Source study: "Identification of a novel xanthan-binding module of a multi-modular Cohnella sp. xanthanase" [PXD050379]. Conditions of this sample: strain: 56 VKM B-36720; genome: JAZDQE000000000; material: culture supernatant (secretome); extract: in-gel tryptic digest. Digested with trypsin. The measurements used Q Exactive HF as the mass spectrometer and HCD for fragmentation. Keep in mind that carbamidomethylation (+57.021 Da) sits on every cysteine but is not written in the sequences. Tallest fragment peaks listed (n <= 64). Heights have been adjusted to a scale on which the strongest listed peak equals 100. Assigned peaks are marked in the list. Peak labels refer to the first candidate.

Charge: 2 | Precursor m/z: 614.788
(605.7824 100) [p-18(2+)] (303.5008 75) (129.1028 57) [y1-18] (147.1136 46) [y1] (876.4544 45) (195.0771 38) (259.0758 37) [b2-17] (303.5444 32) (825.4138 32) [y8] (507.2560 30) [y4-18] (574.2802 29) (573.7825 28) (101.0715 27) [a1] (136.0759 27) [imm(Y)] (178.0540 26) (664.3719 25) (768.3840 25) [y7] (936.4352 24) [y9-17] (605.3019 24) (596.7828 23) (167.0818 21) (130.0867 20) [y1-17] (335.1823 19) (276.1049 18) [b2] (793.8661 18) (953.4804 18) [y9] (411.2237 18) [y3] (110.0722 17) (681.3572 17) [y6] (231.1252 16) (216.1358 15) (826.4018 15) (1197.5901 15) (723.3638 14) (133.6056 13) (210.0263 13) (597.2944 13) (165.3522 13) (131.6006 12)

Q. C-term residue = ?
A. Residue: lysine (K).

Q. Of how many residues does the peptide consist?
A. Peptide length = 11 residues.

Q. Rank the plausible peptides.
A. QM[Oxidation]QGSGVNTYK, probability 99%

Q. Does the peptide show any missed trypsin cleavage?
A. Zero.

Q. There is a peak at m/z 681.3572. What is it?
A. Assignment for m/z 681.3572: y6, i.e. the last 6 residues (GVNTYK), charge 1+.